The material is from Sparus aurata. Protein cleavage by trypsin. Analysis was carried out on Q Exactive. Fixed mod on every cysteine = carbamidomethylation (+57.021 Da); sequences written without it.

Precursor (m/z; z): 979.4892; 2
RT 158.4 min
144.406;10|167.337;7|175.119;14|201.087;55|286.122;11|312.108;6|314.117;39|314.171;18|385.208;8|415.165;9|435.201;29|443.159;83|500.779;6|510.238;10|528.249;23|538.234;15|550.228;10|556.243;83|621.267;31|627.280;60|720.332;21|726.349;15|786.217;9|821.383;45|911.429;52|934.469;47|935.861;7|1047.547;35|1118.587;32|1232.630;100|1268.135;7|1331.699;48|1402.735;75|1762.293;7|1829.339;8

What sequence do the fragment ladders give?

For the precursor at m/z 979.4892 in charge state 2+, the neutral mass is 1956.964 Da.

From the C-terminus, the y series, with water plus one proton (19.018) as its origin:
y1 175.119: +156.101 = R
y3 435.201: +260.082 = possibly E + M (order not shown)
y4 550.228: +115.027 = D
y5 621.267: +71.039 = A
y6 720.332: +99.065 = V
y7 821.383: +101.051 = T
y8 934.469: +113.086 = L/I
y9 1047.547: +113.078 = L/I
y10 1118.587: +71.040 = A
y11 1232.630: +114.043 = N
y12 1331.699: +99.069 = V
y13 1402.735: +71.036 = A
Difference between MH+ and the last y ion: 555.24 = unidentified residues

Take a proton (1.007) as the start and read the b series from the N-terminus:
b? 314.117: +313.110 = unidentified residues
b? 443.159: +129.042 = E
b? 556.243: +113.084 = L/I
b? 627.280: +71.037 = A
b? 726.349: +99.069 = V
b? 911.429: +185.080 = possibly A + N, or G + Q (order not shown)

From these steps alone: [313.110 Da]ELAVNALLTVAD[260.082 Da]R. Read L as L or I.

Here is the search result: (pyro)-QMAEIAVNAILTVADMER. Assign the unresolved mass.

313.110 = (pyro)-QMA (calculated 313.110)
260.082 = ME (calculated 260.083)
Its calculated mass is 1956.965 Da, and the precursor gives 1956.964.

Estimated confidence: confident, 99%
Peak assignments:
175.119: y1
435.201: y3
550.228: y4
621.267: y5
720.332: y6
821.383: y7
934.469: y8
1047.547: y9
1118.587: y10
1232.630: y11
1331.699: y12
1402.735: y13
314.117: b3
443.159: b4
556.243: b5
627.280: b6
726.349: b7
911.429: b9
538.234: b5-H2O
286.122: a3
415.165: a4
528.249: a5
201.087: internal AE
314.171: internal AEI
385.208: internal AEIA